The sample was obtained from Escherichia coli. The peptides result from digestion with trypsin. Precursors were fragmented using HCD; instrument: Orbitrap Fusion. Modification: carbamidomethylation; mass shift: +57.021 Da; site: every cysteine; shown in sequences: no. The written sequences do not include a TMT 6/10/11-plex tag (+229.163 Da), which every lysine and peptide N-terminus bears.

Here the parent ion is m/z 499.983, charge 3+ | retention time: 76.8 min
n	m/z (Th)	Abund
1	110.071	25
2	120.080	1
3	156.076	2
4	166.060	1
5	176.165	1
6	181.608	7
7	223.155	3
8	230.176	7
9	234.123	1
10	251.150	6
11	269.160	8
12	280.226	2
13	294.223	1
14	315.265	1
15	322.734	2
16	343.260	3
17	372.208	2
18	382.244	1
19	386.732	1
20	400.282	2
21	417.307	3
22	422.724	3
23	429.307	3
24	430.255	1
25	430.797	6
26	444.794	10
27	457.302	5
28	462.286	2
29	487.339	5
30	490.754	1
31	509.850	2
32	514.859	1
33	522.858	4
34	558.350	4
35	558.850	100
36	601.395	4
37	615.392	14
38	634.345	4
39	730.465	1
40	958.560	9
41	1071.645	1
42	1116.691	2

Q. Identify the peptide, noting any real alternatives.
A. KGPFIDLHL
Match confidence: 90%
Also possible: nothing close

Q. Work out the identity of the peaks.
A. 110.071 is immonium H; 120.080 is immonium F; 269.160 is y2; 294.223 is b1^2; 322.734 is b2^2; 382.244 is y3; 444.794 is b4^2; 558.850 is b6^2; 615.392 is b7^2; 1116.691 is b6